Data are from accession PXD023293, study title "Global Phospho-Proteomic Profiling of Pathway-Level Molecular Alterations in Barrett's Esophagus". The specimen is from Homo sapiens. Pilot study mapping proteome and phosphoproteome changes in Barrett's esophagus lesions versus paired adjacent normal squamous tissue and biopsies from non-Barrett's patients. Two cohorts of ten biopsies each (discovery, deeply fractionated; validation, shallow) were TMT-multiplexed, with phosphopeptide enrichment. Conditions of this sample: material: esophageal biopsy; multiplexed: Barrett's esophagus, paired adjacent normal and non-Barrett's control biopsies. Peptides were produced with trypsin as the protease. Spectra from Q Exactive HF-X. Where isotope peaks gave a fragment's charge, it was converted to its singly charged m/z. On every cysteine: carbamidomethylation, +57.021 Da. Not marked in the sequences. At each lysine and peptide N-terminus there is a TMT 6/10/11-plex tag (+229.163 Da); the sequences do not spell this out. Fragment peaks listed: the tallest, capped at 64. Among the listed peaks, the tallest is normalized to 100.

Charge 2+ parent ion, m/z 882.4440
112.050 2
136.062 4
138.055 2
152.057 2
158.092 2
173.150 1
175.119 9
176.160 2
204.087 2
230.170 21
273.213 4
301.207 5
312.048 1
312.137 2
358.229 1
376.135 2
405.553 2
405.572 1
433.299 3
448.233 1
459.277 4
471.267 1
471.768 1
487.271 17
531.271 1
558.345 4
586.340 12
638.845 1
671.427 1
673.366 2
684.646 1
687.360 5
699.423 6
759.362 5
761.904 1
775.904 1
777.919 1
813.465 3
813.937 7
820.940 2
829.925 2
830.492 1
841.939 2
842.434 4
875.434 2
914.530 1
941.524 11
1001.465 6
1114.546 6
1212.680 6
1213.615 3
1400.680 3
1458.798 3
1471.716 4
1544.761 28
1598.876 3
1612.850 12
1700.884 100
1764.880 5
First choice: AGEVINQPM(ox)MMAAR
Confidence in the match: 50%
Could also be: AGEVINQPMM(ox)MAAR (prob. 45%)
The peaks do not settle the modification site.
Protein match: Vinculin (VCL, P18206); Position in protein: 890-903; Species: Homo sapiens
Peak assignments under the best match:
112.050 2 none
136.062 4 none
138.055 2 none
152.057 2 none
158.092 2 y1-NH3
173.150 1 none
175.119 9 y1
176.160 2 none
204.087 2 none
230.170 21 intact tag
273.213 4 a1
301.207 5 b1
312.048 1 none
312.137 2 none
358.229 1 b2
376.135 2 int. PM(ox)M
405.553 2 none
405.572 1 none
433.299 3 none
448.233 1 y4
459.277 4 a3
471.267 1 none
471.768 1 none
487.271 17 b3
531.271 1 none
558.345 4 a4
586.340 12 b4
638.845 1 none
671.427 1 a5
673.366 2 none
684.646 1 none
687.360 5 none
699.423 6 b5
759.362 5 y7-CH4SO
761.904 1 none
775.904 1 none
777.919 1 none
813.465 3 b6
813.937 7 none
820.940 2 none
829.925 2 none
830.492 1 none
841.939 2 none
842.434 4 none
875.434 2 none
914.530 1 none
941.524 11 b7
1001.465 6 y9-CH4SO
1114.546 6 y10-CH4SO
1212.680 6 none
1213.615 3 y11-CH4SO
1400.680 3 none
1458.798 3 none
1471.716 4 none
1544.761 28 none
1598.876 3 none
1612.850 12 none
1700.884 100 none
1764.880 5 none